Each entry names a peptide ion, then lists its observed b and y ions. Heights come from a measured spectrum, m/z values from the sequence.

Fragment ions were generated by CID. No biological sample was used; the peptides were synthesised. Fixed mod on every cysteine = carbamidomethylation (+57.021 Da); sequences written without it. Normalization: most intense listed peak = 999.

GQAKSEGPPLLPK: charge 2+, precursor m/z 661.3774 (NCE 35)
186.09 9 b2
244.17 360 y2
257.12 78 b3
301.15 8 b6^2+
329.66 10 b7^2+
357.25 88 y3
361.23 4 y7^2+
378.19 5 b8^2+
385.22 39 b4
426.71 19 b9^2+
469.27 36 y9^2+
470.33 18 y4
472.25 91 b5
483.26 42 b10^2+
533.32 265 y10^2+
539.80 42 b11^2+
567.39 59 y5
568.84 446 y11^2+
588.32 22 b12^2+
601.29 186 b6
632.87 72 y12^2+
664.44 11 y6
721.46 371 y7
755.37 25 b8
850.50 212 y8
852.42 19 b9
937.54 658 y9
965.51 152 b10
1065.63 85 y10
1078.59 999 b11
1136.67 70 y11
1175.64 34 b12

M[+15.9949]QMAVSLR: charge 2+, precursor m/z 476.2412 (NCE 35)
175.12 78 y1
273.17 9 y5^2+
276.10 457 b2
288.20 74 y2
338.69 9 y6^2+
375.24 571 y3
402.72 7 y7^2+
407.14 377 b3
545.34 824 y5
577.25 225 b5
664.28 20 b6
676.38 999 y6
777.36 24 b7
804.44 58 y7

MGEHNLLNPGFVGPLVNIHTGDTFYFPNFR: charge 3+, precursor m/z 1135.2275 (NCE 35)
322.19 1 y2
340.68 3 y5^2+
341.65 4 b6^2+
398.19 1 b7^2+
422.21 2 y6^2+
436.23 7 y3
455.17 26 b4
455.22 26 b8^2+
532.25 8 b10^2+
533.28 111 y4
546.27 1 y8^2+
569.21 38 b5
605.79 5 b11^2+
632.29 2 y10^2+
655.32 8 b12^2+
680.35 102 y5
682.30 111 b6
732.36 17 b14^2+
751.35 75 y12^2+
788.90 10 b15^2+
795.38 179 b7
807.89 13 y13^2+
838.43 29 b16^2+
843.41 57 y6
864.91 69 y14^2+
895.46 22 b17^2+
909.42 353 b8
914.44 32 y15^2+
952.00 26 b18^2+
970.99 10 y16^2+
990.48 51 y7
1006.48 22 b9
1019.51 99 y17^2+
1020.53 105 b19^2+
1048.02 367 y18^2+
1063.50 46 b10
1071.05 101 b20^2+
1091.53 215 y8
1097.56 153 y19^2+
1099.56 33 b21^2+
1157.08 68 b22^2+
1171.09 37 y20^2+
1199.60 84 y21^2+
1206.56 29 y9
1207.60 20 b23^2+
1210.57 70 b11
1248.13 999 y22^2+
1263.58 154 y10
1281.13 27 b24^2+
1305.15 423 y23^2+
1309.64 155 b12
1361.69 281 y24^2+
1362.67 188 b25^2+
1364.63 163 y11
1366.66 78 b13
1418.23 122 y25^2+
1436.20 152 b26^2+
1463.71 6 b14
1475.26 123 y26^2+
1484.73 19 b27^2+
1501.69 156 y12
1541.75 11 b28^2+
1543.79 4 y27^2+
1576.79 17 b15
1614.77 35 y13
1636.82 4 y29^2+
1675.86 43 b16
1728.81 86 y14
1789.91 16 b17
1827.88 11 y15
1902.99 32 b18
1940.97 2 y16